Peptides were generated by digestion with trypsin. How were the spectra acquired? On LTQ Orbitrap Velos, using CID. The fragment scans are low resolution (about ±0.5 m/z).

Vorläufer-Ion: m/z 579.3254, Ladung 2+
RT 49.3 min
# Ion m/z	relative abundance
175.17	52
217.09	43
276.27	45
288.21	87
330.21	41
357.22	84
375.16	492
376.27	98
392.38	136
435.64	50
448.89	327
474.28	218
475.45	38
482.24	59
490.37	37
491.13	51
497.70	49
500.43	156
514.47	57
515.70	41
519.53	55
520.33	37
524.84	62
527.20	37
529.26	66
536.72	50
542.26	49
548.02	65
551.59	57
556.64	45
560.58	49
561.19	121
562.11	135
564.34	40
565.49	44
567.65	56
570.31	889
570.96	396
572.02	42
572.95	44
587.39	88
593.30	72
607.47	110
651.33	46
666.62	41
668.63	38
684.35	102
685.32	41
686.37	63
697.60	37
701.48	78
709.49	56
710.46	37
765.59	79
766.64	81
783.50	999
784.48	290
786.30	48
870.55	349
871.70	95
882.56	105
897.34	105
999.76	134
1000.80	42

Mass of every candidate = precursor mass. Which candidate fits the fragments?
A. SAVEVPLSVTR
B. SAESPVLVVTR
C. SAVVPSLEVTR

(B)

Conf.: very strong
Marked peaks: y1 (175.17), y2 (276.27), y4 (474.28), y5 (587.39), y6 (686.37), y7 (783.50), y7++ (392.38), y8 (870.55), y9 (999.76), y9++ (500.43), b3 (288.21), b7 (684.35), b9 (882.56), y3-H2O or b4-H2O (357.22), b4 or y3 (375.16), parent-H2O++ (570.31), y4 isotope (475.45), b7 isotope (685.32), y7 isotope (784.48), y8 isotope (871.70), y9 isotope (1000.80)